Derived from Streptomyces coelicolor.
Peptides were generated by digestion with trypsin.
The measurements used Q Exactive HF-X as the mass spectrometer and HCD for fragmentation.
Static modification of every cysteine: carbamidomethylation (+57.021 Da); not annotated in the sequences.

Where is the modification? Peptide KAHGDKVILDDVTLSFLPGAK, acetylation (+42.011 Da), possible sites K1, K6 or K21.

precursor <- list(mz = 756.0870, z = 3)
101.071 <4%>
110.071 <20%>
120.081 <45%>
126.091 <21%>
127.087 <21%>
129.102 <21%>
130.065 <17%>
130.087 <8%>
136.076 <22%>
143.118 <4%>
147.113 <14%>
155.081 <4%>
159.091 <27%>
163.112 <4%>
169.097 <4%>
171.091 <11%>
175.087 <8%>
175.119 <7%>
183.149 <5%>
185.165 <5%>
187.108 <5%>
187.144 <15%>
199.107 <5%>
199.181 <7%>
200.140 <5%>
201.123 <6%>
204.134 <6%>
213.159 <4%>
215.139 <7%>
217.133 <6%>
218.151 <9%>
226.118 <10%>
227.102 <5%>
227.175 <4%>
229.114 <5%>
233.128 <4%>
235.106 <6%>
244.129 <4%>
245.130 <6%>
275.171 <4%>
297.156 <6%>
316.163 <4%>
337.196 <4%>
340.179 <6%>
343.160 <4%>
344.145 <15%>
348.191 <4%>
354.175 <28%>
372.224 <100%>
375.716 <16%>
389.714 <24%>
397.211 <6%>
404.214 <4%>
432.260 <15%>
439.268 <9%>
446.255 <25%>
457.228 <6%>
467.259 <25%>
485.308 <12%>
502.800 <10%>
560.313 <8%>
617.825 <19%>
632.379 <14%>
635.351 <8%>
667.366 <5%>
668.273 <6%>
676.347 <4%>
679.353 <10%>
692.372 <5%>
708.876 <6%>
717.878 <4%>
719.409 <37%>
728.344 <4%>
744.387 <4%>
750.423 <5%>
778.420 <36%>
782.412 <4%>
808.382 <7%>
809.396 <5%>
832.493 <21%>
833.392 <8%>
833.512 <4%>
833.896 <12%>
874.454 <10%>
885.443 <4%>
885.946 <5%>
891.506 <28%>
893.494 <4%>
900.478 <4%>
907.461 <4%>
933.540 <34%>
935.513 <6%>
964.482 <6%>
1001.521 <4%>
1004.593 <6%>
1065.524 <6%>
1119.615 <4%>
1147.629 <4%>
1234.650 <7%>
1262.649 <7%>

Localized to K6: KAHGDK(ac)VILDDVTLSFLPGAK. b2 at 200.140 and b3 at 337.196: consistent with K6, not with K1. Checked against y4 at 372.224, y7 at 719.409 and b7 at 778.420: K6 fits, no fit for K21.

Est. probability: 95%
Fragment matches: 110.071 -> imm. H, 120.081 -> imm. F, 126.091 -> imm. K(ac)-NH3, 127.087 -> internal PG-CO, 129.102 -> y1-H2O, 130.087 -> y1-NH3, 143.118 -> imm. K(ac), 147.113 -> y1, 155.081 -> internal PG, 185.165 -> internal VI-CO, 187.144 -> internal TL-CO, 199.181 -> internal IL-CO, 200.140 -> b2, 201.123 -> y2-NH3, 213.159 -> internal VI, 215.139 -> internal TL, 218.151 -> y2, 226.118 -> internal PGA, 227.175 -> internal IL, 235.106 -> internal SF, 275.171 -> y3, 337.196 -> b3, 340.179 -> b6++, 343.160 -> internal GDK(ac), 344.145 -> internal LDD, 348.191 -> internal LSF, 372.224 -> y4, 389.714 -> b7++, 446.255 -> b8++, 457.228 -> internal ILDD, 485.308 -> y5, 502.800 -> b9++, 560.313 -> b10++, 617.825 -> b11++, 632.379 -> y6, 667.366 -> b12++, 679.353 -> b6, 708.876 -> b13-H2O++, 717.878 -> b13++, 719.409 -> y7, 750.423 -> a7, 778.420 -> b7, 832.493 -> y8, 891.506 -> b8, 933.540 -> y9, 1004.593 -> b9, 1119.615 -> b10, 1147.629 -> y11, 1234.650 -> b11, 1262.649 -> y12